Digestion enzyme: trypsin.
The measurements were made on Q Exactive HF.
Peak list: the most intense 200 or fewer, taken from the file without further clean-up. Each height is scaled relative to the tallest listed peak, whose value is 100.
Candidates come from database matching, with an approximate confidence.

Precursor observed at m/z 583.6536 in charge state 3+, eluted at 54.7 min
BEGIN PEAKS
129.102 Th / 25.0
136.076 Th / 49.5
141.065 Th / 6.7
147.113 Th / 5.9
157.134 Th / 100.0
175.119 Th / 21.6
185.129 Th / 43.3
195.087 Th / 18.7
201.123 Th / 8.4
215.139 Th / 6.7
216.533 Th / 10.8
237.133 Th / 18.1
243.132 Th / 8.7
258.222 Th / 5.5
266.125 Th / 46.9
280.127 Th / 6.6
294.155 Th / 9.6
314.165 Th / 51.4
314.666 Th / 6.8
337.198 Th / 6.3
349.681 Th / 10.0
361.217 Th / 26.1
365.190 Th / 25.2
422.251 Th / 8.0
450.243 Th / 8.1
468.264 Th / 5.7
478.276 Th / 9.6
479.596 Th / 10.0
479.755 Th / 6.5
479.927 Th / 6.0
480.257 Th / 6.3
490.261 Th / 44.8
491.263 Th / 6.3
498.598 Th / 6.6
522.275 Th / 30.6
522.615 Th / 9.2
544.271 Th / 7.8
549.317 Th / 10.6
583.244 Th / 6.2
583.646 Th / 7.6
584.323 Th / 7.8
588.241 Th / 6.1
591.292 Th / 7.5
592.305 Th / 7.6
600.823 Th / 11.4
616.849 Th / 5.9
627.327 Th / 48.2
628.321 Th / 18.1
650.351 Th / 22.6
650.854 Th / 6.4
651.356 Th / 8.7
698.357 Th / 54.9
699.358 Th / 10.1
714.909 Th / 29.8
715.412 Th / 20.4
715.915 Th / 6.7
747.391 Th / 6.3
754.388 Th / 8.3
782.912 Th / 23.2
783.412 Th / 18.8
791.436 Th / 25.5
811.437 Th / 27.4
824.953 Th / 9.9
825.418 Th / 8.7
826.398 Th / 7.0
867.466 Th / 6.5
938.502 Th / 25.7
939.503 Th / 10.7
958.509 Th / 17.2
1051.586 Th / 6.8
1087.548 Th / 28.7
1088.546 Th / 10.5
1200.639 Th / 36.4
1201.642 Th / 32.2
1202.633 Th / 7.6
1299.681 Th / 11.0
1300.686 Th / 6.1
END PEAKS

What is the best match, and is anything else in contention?
AIAGHVIEFLAHEVSR
Certainty: almost certain

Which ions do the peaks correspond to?
  157.134 a2
  175.119 y1
  185.129 b2
  195.087 int. GH
  215.139 int. IE-CO
  237.133 int. HV
  243.132 int. IE
  266.125 int. AGH
  294.155 int. GHV
  314.165 y5²⁺
  314.666 y5²⁺ M+1
  349.681 y6²⁺
  361.217 y3
  365.190 int. AGHV
  422.251 a5
  450.243 b5
  479.755 y8²⁺
  480.257 y8²⁺ M+1
  490.261 y4
  491.263 y4 M+1
  498.598 y13³⁺
  522.275 y14³⁺
  544.271 y9²⁺
  549.317 b6
  583.646 parent³⁺
  592.305 y10-NH3²⁺
  600.823 y10²⁺
  627.327 y5
  650.351 y11²⁺
  650.854 y11²⁺ M+1
  651.356 y11²⁺ M+2
  698.357 y6
  699.358 y6 M+1
  747.391 y13²⁺
  782.912 y14²⁺
  783.412 y14²⁺ M+1
  791.436 b8
  811.437 y7
  938.502 b9
  939.503 b9 M+1
  958.509 y8
  1051.586 b10
  1087.548 y9
  1088.546 y9 M+1
  1200.639 y10
  1201.642 y10 M+1
  1299.681 y11
  1300.686 y11 M+1